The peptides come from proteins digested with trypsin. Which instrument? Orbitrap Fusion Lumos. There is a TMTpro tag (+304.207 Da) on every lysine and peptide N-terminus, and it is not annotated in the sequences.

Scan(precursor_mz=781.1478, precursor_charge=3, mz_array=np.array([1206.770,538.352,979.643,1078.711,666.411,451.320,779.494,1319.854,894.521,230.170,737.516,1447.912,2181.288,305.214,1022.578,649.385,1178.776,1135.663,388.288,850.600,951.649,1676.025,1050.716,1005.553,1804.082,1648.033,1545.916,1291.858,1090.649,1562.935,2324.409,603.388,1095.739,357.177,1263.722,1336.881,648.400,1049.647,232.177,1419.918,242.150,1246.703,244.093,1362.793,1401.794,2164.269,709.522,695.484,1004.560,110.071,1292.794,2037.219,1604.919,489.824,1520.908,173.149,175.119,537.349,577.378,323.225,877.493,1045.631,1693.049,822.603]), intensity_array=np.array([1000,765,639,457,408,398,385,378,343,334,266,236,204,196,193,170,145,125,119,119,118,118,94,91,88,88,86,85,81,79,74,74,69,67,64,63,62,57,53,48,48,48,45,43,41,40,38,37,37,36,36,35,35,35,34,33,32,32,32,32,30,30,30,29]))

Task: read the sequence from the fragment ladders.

Neutral mass 2340.422 Da (precursor m/z 781.1478, 3+).

Series: y; read from: C-terminus; start: water plus a proton (19.018):
y1 451.320: +432.302 = K(+304.21)
y2 538.352: +87.032 = S
y3 666.411: +128.059 = Q
y4 779.494: +113.083 = L/I
y5 894.521: +115.027 = D
y6 1022.578: +128.057 = Q
y7 1135.663: +113.085 = L/I
y8 1263.722: +128.059 = Q
y9 1362.793: +99.071 = V
y11 1604.919: +242.126 = a gap that fits E + L/I (order open)
The gap from the last y ion to the whole peptide (MH+) is 736.51, which corresponds to K(+304.21) with the terminal +304.21

For the b series, read from the N-terminus and start from a proton (1.007):
b1 737.516: +736.509 = K(+304.21) with the terminal +304.21
b2 850.600: +113.084 = L/I
b3 979.643: +129.043 = E
b4 1078.711: +99.068 = V
b5 1206.770: +128.059 = Q
b6 1319.854: +113.084 = L/I
b7 1447.912: +128.058 = Q
b8 1562.935: +115.023 = D
b9 1676.025: +113.090 = L/I
b10 1804.082: +128.057 = Q
The whole peptide (MH+ - H2O) lies 519.34 above the last b ion, matching a gap that fits K(+304.21) + S (order open)

Assigned peptide KLEVQLQDLQSK, theoretical mass 2340.420 Da. These steps cannot tell L from I.

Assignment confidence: confident, 99%
Fragment annotation: QL internal 242.150 | QD internal 244.093 | whole tag 305.214 | EVQ internal 357.177 | y(1) 451.320 | y(2) 538.352 | y(3)-H2O 648.400 | y(3)-NH3 649.385 | y(3) 666.411 | a(1) 709.522 | b(1) 737.516 | y(4) 779.494 | a(2) 822.603 | b(2) 850.600 | y(5)-NH3 877.493 | y(5) 894.521 | a(3) 951.649 | b(3) 979.643 | y(6)-H2O 1004.560 | y(6)-NH3 1005.553 | y(6) 1022.578 | a(4) 1050.716 | b(4) 1078.711 | y(7) 1135.663 | a(5) 1178.776 | b(5) 1206.770 | y(8)-NH3 1246.703 | y(8) 1263.722 | a(6) 1291.858 | b(6) 1319.854 | y(9) 1362.793 | a(7) 1419.918 | b(7) 1447.912 | b(8)-NH3 1545.916 | b(8) 1562.935 | y(11) 1604.919 | a(9) 1648.033 | b(9) 1676.025 | b(10) 1804.082